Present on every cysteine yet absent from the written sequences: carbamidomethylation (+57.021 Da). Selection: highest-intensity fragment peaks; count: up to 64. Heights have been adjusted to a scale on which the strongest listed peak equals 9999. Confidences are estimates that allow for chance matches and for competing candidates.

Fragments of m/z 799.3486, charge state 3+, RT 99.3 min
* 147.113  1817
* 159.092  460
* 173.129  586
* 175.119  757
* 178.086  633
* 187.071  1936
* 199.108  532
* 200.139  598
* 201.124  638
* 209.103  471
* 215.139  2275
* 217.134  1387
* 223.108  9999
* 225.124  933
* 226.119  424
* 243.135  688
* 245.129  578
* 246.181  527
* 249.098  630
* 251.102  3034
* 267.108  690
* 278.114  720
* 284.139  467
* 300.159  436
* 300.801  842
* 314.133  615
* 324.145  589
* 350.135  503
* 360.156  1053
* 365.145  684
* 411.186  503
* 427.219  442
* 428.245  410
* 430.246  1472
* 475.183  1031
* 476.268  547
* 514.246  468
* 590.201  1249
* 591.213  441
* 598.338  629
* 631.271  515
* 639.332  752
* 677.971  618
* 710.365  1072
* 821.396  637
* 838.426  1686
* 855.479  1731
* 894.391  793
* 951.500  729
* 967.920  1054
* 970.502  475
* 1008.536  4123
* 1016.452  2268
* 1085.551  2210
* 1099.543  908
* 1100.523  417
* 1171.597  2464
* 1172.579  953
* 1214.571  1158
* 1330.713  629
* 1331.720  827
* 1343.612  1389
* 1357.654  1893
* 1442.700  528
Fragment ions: y1 at 147.113, y3 at 430.246, y5 at 598.338, y7 at 855.479, y7++ at 428.245, y8 at 970.502, y9 at 1099.543, y10 at 1214.571, y11 at 1343.612, y12 at 1442.700, y15++ at 894.391, y16++ at 967.920, y17++ at 1016.452, y17+++ at 677.971, b2 at 251.102, b3 at 365.145, a2 at 223.108, int PFD at 360.156, int PFDD at 475.183, immonium W at 159.092
Top candidate: SYNPFDDDVEDEDTRPAPWK [firm, 99%]
Formula: C105H146N26O39; Matched intensity: 43%; Protein: Synaptosomal-associated protein 29 (Snap29, Q9Z2P6); Residues: 7-26; Organism: Rattus norvegicus; Residues whose order the peaks leave open: S1-Y2, T14-R15, P16-A17, P18-W19

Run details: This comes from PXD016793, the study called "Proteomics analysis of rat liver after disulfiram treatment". The sample was obtained from Rattus norvegicus. Sample details: strain: Sprague-Dawley; material: liver; treatment: none (standard diet alone); dose: 0 mg/kg body weight; medium: standard diet; time: 12 weeks. Cleavage enzyme: trypsin. Instrument used: Q Exactive. Fragmentation used: HCD.